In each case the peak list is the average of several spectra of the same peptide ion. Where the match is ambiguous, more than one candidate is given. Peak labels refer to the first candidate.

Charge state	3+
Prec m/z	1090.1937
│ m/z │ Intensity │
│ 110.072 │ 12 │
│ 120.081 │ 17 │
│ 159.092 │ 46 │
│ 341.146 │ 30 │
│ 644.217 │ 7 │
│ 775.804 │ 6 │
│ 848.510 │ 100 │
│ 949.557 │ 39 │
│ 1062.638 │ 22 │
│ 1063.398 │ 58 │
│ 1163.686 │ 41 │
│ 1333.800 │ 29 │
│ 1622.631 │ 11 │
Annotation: 848.510 is y8, 949.557 is y9 +T, 1062.638 is y10 +L, 1163.686 is y11 +T, 1333.800 is y13 +GL, 644.217 is b5, 1063.398 is b9, 775.804 is b13²⁺, 341.146 is internal PQD, 110.072 is imm(H), 120.081 is imm(F), 159.092 is imm(W)
Peptide: [Acetyl]-MDMHSGTFNPQDFAWQGLTLTPAAAIHIR (prob. 0.90)
Modified residues: acetylation on the N-terminus
Formula: C146H218N40O42S2
Theoretical neutral mass: 3267.5594 Da
Bond coverage: 8 of 28
Species: Escherichia coli
Residues whose order the peaks leave open: M1-S5, G6-N9, P10-F13, A14-Q16, G17-L18, P22-R29

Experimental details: The sample was prepared from Escherichia coli. The data were collected using HCD fragmentation.